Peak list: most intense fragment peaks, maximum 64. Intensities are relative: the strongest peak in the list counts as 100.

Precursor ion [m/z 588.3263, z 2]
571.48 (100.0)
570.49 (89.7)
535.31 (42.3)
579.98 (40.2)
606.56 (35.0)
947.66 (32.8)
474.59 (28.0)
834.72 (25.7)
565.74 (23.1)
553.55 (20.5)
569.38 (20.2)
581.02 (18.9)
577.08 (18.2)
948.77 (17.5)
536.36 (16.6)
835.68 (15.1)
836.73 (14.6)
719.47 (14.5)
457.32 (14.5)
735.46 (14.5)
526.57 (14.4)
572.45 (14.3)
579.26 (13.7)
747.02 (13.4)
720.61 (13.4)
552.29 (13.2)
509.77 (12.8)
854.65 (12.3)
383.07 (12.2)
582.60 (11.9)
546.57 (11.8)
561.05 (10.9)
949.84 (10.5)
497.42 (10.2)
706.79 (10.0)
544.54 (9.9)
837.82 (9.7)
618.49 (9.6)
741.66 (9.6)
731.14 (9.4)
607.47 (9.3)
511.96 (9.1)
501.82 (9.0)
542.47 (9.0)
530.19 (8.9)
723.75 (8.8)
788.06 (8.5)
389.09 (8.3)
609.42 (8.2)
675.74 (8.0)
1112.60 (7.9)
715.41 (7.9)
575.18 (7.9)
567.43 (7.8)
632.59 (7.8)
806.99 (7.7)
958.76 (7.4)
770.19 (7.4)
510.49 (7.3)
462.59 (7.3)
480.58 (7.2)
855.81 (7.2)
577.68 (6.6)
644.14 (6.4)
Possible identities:
  DILDIANVFR (prob. 99%)
Elemental formula: C53H86N14O16
Precursor error: +2.9 ppm
Explained intensity: 35%
Cleavages seen: 6 of 9
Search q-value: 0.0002
Order not shown by the fragments: D1-I2, N7-V8, F9-R10
What each peak is: 457.32: b4; 474.59: y8^2+; 535.31: y4; 536.36: y4 M+1; 570.49: b5; 606.56: y5; 607.47: y5 M+1; 719.47: y6; 834.72: y7; 835.68: y7 M+1; 854.65: b8; 855.81: b8 M+1; 947.66: y8; 948.77: y8 M+1

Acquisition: Species of origin: Selaginella moellendorffii. Proteins were proteolysed with trypsin. Instrument | Orbitrap Fusion Lumos. Fragment m/z values are accurate only to about 0.5.